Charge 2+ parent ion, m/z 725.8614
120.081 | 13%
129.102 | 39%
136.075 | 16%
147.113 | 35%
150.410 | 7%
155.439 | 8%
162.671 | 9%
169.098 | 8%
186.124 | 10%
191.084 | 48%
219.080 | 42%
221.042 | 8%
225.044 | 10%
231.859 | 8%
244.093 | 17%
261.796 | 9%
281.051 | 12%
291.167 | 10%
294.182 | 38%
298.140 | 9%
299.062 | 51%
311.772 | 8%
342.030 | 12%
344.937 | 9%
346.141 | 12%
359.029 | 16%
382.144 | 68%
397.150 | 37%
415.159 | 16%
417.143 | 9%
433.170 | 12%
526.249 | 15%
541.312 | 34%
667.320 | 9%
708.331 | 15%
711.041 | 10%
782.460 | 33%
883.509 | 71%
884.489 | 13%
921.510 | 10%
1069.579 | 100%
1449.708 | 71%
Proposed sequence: M[Oxidation]AYWTIQHIGSK, confident, 99%
Molecular formula: C66H99N17O18S
Theoretical neutral mass: 1449.7075 Da
Error: +0.5 ppm
Backbone bonds with an ion: 7 of 11
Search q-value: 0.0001
Protein match: RING-type E3 ubiquitin transferase (LOC113492044, A0A7E5VA21)
Residues the ladder does not order: M1-A2, I6-Q7, H8-I9, G10-S11
Fragment assignments:
| m/z | ion |
|---|---|
| 129.102 | y1-18 |
| 136.075 | immonium Y |
| 147.113 | y1 |
| 191.084 | a2 |
| 219.080 | b2 |
| 291.167 | y3 |
| 382.144 | b3 |
| 541.312 | y5 |
| 782.460 | y7 |
| 883.509 | y8 |
| 1069.579 | y9 |

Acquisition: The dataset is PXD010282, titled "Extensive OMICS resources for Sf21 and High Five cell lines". Species in the dataset: Spodoptera frugiperda and Trichoplusia ni. The sample: strain: High Five; material: cells; extract: tryptic peptides, high pH reversed-phase prefractionated; method: MaxQuant Andromeda peak list, HCD FTMS. The peptides come from proteins digested with trypsin. Fragments with a clear isotope pattern were recalculated as singly charged ions.